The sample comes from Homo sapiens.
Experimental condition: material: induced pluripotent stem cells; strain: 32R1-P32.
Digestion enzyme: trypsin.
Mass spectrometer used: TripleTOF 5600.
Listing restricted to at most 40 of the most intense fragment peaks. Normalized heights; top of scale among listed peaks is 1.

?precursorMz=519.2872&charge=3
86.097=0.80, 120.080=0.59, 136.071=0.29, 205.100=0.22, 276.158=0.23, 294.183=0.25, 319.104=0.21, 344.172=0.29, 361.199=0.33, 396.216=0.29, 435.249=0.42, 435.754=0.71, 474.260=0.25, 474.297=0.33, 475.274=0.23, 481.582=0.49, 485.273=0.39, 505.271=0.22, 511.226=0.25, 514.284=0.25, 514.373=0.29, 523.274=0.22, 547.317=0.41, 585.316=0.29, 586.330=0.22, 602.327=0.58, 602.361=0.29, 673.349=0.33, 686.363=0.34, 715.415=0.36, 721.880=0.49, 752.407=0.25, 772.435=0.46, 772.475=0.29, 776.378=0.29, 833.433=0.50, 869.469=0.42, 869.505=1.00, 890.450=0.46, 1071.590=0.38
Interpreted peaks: 86.097 imm. L/I, 344.172 y2-17, 361.199 y2, 435.249 y7(2+), 485.273 b5, 585.316 y4-17, 586.330 b6, 715.415 y5, 772.435 y6, 869.505 y7, 1071.590 y9
Candidates, best first:
#1 GSLNITTPGLQIWR (confidence 0.90)
Elemental formula: C70H114N20O20; Matched intensity: 33%; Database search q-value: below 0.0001; Protein: Villin-1 (VIL1, P09327); Measured neutral mass: 1554.840 Da